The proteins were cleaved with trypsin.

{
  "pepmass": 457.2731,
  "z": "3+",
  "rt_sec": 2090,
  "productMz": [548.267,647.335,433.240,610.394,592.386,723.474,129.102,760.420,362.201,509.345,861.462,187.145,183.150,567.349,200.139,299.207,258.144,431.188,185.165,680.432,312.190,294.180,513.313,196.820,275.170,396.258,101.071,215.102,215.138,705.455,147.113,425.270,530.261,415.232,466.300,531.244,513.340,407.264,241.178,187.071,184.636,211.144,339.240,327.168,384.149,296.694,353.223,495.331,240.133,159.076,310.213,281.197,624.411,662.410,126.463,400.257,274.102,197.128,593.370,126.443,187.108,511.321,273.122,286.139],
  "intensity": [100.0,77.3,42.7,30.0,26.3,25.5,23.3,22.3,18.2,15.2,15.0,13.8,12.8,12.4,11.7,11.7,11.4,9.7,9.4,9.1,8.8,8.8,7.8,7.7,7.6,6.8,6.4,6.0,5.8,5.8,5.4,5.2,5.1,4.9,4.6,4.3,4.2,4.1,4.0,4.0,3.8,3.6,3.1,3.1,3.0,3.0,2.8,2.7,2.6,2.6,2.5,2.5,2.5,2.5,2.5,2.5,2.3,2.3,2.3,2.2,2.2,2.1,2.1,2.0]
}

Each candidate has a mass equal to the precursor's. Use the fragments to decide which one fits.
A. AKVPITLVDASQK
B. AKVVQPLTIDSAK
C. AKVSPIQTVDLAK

AKVPITLVDASQK, candidate A. Ion matches (b and y): 14 for A, 3 for B and 3 for C.

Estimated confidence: 0.99
Labelled peaks:
101.071	Q immonium
129.102	y1-H2O
147.113	y1
159.076	AS internal
183.150	PI-CO internal
187.071	DA internal
187.108	VD-CO internal
187.145	IT-CO internal
197.128	VP internal
200.139	b2
211.144	PI internal
215.102	VD internal
215.138	IT internal
258.144	y2-NH3
274.102	DAS internal
275.170	y2
281.197	b3-H2O
286.139	VDA internal
294.180	PIT-H2O internal
296.694	b6-H2O++
299.207	b3
310.213	VPI internal
312.190	PIT internal
362.201	y3
396.258	b4
415.232	y4-H2O
433.240	y4
509.345	b5
530.261	y5-H2O
531.244	y5-NH3
548.267	y5
592.386	b6-H2O
593.370	b6-NH3
610.394	b6
647.335	y6
723.474	b7
760.420	y7
861.462	y8